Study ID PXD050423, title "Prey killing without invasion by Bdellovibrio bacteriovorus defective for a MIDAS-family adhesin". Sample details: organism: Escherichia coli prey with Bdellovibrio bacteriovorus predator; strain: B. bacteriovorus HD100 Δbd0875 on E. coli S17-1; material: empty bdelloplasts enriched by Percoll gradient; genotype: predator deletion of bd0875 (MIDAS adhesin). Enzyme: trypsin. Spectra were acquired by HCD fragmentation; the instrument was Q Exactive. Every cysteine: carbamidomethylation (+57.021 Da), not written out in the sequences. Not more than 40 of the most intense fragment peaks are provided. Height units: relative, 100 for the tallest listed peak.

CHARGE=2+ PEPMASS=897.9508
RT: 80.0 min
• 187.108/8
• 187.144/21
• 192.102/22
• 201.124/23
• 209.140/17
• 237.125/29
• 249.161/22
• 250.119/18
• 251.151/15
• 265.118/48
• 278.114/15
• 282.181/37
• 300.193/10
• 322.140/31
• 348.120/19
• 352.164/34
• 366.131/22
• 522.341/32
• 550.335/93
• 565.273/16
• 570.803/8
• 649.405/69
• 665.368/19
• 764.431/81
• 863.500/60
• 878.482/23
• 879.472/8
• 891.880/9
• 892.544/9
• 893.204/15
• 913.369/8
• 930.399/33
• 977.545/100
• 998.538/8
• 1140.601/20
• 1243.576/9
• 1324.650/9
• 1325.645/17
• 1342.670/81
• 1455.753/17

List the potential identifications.
VSLIHVDVNYSDLYTG (almost certain)

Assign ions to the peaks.
187.108 (b2), 300.193 (b3), 550.335 (b5), 649.405 (b6), 764.431 (b7), 863.500 (b8), 977.545 (b9), 1140.601 (b10), 570.803 (b10 2+), 1342.670 (b12), 1455.753 (b13), 322.140 (y3-H2O), 282.181 (b3-H2O), 1324.650 (b12-H2O), 1325.645 (b12-NH3), 522.341 (a5), 201.124 (SL internal), 237.125 (YT-CO internal), 250.119 (NY-CO internal), 251.151 (IH internal), 265.118 (YT internal), 278.114 (NY internal), 348.120 (YSD-H2O internal), 352.164 (HVD internal), 366.131 (YSD internal)

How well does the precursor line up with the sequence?
The calculated m/z equals 897.9491; accordingly, the error equals +1.9 ppm.

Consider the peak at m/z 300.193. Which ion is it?
The peak at m/z 300.193 is the ion b3, which here means the first 3 residues (VSL), charge 1+.